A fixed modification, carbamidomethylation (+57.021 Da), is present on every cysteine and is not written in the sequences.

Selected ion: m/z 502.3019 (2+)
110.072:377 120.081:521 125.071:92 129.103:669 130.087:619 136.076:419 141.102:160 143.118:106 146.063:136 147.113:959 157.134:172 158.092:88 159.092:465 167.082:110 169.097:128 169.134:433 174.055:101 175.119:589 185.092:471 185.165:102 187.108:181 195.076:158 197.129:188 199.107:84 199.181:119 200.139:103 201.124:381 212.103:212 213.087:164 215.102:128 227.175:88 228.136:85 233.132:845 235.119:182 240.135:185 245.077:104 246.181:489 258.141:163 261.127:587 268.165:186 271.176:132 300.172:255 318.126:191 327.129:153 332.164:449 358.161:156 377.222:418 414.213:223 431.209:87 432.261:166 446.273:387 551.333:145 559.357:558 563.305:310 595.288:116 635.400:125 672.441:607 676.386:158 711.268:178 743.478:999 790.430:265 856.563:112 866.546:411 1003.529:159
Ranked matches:
  M[Oxidation]LAILGTLR 99%
Modified residues: oxidation on M1
Elemental formula: C44H82N12O12S
Cleavages seen: 6 of 8
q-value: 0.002
Specificity: one end was not made by the enzyme
What each peak is: 158.092 [y1-NH3]; 175.119 [y1]; 197.129 [b2-CH4SO]; 233.132 [a2]; 261.127 [b2]; 268.165 [b3-CH4SO]; 271.176 [y2-NH3]; 332.164 [b3]; 446.273 [y4]; 559.357 [y5]; 672.441 [y6]; 743.478 [y7]; 856.563 [y8]

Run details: Species listed for the study: Spodoptera frugiperda and Trichoplusia ni. The protease here was trypsin. Where isotope peaks gave a fragment's charge, it was converted to its singly charged m/z.